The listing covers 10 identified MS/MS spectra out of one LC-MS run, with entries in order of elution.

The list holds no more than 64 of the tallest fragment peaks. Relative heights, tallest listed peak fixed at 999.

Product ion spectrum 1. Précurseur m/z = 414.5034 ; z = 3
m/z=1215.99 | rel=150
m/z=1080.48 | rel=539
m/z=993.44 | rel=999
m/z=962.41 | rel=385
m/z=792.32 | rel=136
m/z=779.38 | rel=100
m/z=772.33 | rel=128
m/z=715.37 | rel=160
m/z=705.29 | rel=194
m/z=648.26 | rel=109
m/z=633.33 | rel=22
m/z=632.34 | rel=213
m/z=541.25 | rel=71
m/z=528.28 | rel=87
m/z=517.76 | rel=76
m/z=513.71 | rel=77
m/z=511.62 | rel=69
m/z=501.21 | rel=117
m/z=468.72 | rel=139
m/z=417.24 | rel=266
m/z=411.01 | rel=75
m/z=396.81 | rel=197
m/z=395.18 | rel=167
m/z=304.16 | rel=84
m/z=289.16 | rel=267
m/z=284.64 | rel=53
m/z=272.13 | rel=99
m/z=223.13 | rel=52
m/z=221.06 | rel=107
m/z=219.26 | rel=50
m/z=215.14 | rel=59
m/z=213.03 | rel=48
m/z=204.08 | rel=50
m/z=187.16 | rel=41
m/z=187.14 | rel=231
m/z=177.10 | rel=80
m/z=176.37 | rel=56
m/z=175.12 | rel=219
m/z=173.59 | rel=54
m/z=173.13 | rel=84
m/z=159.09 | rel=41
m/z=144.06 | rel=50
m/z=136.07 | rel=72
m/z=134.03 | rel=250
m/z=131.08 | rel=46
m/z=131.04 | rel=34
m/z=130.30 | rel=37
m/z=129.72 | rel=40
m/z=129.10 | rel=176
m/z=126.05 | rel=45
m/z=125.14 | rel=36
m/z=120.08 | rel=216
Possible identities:
#1 C[+58.0055]SGFNDRDNR, probability 90%
Protein match: Uromodulin (UMOD, P07911)
Fragment matches:
y1 175.12
y2 289.16
y6++ 395.18
y7++ 468.72
y8 993.44
y9 1080.48
y2-NH3 272.13
y6-NH3 772.33
a1 134.03
a2 221.06

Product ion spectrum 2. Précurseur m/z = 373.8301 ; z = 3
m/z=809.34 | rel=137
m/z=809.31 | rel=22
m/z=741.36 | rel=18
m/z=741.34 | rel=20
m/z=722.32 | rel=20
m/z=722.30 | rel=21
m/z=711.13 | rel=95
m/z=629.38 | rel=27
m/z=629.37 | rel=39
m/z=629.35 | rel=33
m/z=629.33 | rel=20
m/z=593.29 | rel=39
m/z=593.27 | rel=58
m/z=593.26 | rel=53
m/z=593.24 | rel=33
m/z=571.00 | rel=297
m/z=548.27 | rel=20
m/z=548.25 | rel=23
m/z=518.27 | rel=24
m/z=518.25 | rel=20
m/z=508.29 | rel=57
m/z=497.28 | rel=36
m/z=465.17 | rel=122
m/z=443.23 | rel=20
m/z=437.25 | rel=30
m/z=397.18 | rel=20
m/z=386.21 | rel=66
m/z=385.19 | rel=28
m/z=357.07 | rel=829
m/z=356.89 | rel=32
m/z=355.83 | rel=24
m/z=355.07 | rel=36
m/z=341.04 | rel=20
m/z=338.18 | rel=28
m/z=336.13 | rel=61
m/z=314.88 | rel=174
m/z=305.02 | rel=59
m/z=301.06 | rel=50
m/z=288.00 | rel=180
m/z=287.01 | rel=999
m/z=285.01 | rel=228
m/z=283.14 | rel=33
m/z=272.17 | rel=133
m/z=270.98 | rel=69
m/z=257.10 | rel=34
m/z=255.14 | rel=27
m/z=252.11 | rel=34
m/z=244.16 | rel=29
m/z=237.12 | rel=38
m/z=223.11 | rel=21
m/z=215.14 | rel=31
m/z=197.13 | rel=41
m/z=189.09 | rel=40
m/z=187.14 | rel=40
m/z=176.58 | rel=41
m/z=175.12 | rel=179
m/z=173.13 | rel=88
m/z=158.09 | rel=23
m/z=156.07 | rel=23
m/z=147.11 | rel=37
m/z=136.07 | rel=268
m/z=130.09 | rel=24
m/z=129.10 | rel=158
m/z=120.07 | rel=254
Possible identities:
#1 FYSEKEC[+58.0055]R, probability 90%
Protein match: Protein AMBP (AMBP, P02760)
Fragment matches:
y1 175.12
y2 336.13
y3 465.17
y4 593.27
y5 722.32
y6 809.34
y1-NH3 158.09
a2 283.14
imm Y 136.07

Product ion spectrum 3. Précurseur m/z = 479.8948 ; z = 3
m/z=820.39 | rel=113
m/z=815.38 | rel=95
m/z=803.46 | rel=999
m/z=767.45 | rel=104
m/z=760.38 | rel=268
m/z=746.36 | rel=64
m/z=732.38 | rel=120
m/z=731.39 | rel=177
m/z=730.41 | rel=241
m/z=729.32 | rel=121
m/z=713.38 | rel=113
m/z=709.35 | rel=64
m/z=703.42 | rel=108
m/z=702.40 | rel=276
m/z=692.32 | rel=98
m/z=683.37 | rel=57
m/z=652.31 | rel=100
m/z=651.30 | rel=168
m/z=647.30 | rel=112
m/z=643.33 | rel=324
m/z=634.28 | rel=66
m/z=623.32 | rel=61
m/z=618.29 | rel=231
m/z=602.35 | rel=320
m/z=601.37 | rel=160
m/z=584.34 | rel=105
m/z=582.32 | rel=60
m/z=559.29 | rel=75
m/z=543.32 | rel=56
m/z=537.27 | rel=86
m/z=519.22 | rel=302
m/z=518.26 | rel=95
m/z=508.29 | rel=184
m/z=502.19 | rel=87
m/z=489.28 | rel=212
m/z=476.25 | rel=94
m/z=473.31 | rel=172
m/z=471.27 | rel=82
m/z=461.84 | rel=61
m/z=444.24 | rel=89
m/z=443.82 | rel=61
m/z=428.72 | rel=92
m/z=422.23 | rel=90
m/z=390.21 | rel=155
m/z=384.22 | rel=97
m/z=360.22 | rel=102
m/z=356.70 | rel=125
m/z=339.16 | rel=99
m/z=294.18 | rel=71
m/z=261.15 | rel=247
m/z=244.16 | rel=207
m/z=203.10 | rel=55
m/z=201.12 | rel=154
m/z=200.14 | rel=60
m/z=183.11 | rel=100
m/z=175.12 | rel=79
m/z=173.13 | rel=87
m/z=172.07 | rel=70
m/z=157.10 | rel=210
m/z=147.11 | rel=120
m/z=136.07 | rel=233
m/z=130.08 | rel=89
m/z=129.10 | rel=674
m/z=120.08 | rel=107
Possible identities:
#1 KM[+15.9949]TVTDQVNC[+58.0055]PK, probability 90%
Protein match: Apolipoprotein D (APOD, P05090)
Fragment matches:
y1 147.11
y2 244.16
y4 519.22
y5 618.29
y6 746.36
b4 476.25
b6 692.32
b7 820.39
y1-H2O 129.10
y1-NH3 130.08
y4-NH3 502.19
y6-NH3 729.32
b5-H2O 559.29

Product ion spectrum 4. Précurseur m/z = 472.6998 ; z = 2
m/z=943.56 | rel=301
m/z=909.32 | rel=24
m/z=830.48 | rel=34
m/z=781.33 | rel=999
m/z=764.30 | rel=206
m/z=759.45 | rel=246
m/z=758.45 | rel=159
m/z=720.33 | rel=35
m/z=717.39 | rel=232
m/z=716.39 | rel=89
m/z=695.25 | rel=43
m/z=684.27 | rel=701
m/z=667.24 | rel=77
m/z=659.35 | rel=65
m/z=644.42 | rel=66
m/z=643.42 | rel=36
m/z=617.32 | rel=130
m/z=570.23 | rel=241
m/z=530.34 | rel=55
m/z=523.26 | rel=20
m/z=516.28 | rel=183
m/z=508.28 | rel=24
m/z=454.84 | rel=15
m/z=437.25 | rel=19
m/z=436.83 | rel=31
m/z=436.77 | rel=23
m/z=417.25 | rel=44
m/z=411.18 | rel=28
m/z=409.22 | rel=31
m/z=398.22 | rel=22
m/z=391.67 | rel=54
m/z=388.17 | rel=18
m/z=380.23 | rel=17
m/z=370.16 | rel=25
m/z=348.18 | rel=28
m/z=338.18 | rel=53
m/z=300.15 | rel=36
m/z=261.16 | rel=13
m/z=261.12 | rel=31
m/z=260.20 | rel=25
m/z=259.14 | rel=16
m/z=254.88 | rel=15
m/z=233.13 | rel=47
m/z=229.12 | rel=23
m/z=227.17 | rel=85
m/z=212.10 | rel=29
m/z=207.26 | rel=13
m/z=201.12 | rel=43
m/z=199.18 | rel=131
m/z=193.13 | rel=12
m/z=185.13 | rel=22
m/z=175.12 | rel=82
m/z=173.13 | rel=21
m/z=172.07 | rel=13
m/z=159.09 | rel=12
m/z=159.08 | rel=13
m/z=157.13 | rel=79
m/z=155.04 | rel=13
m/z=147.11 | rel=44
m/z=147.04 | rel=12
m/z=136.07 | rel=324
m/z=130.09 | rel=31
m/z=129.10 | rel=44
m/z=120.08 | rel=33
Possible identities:
#1 YPNC[+58.0055]AYR, probability 90%
Protein match: Ribonuclease pancreatic (RNASE1, P07998)
Fragment matches:
y1 175.12
y2 338.18
y3 409.22
y4 570.23
y5 684.27
y6 781.33
b2 261.12
y5-NH3 667.24
y6-NH3 764.30
a2 233.13
PN internal 212.10
imm Y 136.07

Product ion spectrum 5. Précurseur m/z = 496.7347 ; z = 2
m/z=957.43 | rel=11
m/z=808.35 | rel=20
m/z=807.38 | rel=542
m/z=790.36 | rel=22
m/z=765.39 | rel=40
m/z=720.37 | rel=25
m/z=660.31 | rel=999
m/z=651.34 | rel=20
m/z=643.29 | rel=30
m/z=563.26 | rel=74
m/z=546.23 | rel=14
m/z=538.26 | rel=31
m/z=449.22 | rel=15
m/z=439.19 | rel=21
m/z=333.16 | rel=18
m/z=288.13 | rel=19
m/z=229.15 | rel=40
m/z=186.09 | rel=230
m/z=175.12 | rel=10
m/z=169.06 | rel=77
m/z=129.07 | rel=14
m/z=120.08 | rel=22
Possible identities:
#1 GQFPNLC[+58.0055]R, probability 90%
Protein match: Lactotransferrin (LTF, P02788)
Fragment matches:
y1 175.12
y3 449.22
y4 563.26
y5 660.31
y6 807.38
b2 186.09
b3 333.16
y4-NH3 546.23
y5-NH3 643.29
b2-NH3 169.06
imm F 120.08

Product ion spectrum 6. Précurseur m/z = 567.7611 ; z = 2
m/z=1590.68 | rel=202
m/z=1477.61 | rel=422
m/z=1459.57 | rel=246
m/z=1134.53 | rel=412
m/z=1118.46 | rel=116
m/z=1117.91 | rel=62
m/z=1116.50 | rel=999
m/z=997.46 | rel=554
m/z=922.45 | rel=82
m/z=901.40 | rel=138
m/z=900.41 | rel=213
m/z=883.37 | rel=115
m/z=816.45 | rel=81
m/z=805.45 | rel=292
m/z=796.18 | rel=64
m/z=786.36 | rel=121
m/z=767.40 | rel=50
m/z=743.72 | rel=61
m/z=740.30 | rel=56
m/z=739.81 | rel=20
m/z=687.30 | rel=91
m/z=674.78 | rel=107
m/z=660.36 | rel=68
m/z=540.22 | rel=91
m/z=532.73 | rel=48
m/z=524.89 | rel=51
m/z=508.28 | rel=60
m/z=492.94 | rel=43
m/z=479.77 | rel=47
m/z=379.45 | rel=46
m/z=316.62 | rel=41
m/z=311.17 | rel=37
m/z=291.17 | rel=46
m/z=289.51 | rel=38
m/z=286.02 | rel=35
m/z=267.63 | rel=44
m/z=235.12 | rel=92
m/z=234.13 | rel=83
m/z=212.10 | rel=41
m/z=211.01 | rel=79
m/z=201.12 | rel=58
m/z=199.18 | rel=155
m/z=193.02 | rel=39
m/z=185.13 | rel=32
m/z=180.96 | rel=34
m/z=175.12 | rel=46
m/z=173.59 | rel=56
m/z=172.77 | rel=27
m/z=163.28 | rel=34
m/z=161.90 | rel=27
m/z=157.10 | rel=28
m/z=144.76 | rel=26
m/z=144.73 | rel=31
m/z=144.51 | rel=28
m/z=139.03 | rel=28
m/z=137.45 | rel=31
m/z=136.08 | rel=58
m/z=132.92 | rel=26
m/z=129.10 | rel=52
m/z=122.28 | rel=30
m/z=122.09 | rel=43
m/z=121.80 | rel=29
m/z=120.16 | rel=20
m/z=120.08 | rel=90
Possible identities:
#1 HPNVFGFC[+58.0055]R, probability 90%
Protein match: Histidine-rich glycoprotein (HRG, P04196)
Fragment matches:
y1 175.12
y4 540.22
y5 687.30
y6 786.36
y7 900.41
y8 997.46
b2 235.12
y7-NH3 883.37

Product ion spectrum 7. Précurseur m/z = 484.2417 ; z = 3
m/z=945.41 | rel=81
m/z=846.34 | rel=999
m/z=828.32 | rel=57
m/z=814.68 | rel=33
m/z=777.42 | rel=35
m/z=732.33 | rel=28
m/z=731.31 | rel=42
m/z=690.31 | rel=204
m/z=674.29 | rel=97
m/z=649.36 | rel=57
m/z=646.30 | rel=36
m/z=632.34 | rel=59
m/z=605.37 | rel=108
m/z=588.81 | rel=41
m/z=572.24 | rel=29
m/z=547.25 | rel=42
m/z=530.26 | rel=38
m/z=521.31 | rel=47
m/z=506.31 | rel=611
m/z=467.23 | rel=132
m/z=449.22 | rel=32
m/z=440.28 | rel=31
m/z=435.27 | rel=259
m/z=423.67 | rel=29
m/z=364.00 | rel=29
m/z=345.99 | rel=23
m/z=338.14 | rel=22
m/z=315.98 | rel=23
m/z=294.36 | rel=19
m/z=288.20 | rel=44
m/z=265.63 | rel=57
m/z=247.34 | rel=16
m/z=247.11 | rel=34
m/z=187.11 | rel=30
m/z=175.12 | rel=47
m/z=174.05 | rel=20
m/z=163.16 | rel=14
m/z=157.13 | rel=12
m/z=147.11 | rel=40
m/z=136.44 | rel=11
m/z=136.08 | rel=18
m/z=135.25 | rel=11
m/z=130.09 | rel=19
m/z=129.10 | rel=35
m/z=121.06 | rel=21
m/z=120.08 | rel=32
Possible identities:
#1 C[+58.0055]LRDGAGDVAFIR, probability 90%
Protein match: Lactotransferrin (LTF, P02788)
Fragment matches:
y1 175.12
y2 288.20
y3 435.27
y4 506.31
y5 605.37
y7 777.42
y11++ 588.81
b6 674.29
b7 731.31
b8 846.34
b8++ 423.67
b9 945.41
b8-H2O 828.32
a2 247.11
a6 646.30
imm F 120.08

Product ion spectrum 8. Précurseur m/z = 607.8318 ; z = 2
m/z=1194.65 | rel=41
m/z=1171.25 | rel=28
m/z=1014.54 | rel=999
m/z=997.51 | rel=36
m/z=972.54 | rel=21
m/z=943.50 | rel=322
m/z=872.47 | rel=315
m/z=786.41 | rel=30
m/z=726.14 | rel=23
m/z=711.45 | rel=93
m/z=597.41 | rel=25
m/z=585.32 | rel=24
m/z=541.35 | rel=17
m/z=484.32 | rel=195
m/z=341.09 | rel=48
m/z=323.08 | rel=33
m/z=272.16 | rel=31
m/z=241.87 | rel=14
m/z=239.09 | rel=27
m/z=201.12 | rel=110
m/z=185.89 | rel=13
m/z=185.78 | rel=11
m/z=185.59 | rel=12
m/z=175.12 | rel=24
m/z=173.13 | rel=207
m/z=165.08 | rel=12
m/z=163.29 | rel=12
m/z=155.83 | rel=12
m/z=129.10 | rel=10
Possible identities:
#1 TVAAC[+58.0055]NLPIVR, probability 90%
Protein match: Protein AMBP (AMBP, P02760)
Fragment matches:
y1 175.12
y4 484.32
y5 597.41
y6 711.45
y7 872.47
y8 943.50
y9 1014.54
b2 201.12
b3 272.16
y9-NH3 997.51
a2 173.13

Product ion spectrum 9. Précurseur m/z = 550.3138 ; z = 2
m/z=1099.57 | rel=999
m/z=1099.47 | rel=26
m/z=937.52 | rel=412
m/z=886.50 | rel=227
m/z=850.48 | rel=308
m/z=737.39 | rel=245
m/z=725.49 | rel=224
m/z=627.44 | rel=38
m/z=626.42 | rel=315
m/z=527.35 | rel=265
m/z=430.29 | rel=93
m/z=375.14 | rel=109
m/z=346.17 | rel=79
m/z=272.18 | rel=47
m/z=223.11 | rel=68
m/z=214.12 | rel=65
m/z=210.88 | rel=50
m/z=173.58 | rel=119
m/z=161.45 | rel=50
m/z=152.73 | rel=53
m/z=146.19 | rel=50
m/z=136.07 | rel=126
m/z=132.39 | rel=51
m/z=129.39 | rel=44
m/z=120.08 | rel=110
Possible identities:
#1 VNC[+58.0055]VVPGIIK, probability 90%
Protein match: Dehydrogenase/reductase SDR family member 2, mitochondrial (DHRS2, Q13268)
Fragment matches:
y5 527.35
y6 626.42
y7 725.49
y8 886.50
b2 214.12
b3 375.14

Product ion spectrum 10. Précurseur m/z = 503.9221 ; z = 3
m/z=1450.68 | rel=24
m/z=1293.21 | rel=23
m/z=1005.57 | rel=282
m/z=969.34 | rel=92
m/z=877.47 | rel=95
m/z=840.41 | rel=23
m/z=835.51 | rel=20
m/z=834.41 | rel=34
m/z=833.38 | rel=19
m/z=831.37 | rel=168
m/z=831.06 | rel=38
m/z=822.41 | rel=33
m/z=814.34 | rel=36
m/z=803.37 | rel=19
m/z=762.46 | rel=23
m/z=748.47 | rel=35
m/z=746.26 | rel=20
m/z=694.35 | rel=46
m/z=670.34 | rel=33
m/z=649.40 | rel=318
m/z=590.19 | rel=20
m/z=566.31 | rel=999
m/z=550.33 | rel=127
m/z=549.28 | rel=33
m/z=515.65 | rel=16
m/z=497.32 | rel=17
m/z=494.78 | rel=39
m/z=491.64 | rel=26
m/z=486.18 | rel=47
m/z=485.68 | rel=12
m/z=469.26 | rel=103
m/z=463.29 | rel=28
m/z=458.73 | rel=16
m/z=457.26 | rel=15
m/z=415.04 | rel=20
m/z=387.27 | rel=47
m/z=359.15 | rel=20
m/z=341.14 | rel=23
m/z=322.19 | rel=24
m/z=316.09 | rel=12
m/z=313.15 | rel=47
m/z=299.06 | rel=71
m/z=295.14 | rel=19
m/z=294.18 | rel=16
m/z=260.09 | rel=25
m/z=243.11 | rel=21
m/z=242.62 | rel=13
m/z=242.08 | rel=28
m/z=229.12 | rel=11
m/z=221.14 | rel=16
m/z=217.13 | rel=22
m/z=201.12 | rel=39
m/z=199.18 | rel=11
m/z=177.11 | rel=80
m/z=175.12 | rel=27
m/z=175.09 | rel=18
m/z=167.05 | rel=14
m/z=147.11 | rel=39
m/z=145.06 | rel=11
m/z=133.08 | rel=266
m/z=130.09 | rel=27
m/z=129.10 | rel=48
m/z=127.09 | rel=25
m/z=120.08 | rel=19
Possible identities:
#1 IKNQADC[+58.0055]IPFFR, probability 90%
Protein match: Myeloperoxidase (MPO, P05164)
Fragment matches:
y1 175.12
y2 322.19
y3 469.26
y4 566.31
y6 840.41
b6 670.34
b7 831.37
y4-NH3 549.28
b7-NH3 814.34
a7 803.37
imm F 120.08

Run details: The sample was taken from Homo sapiens. The digestion used trypsin. Mass spectrometer used: Orbitrap Fusion.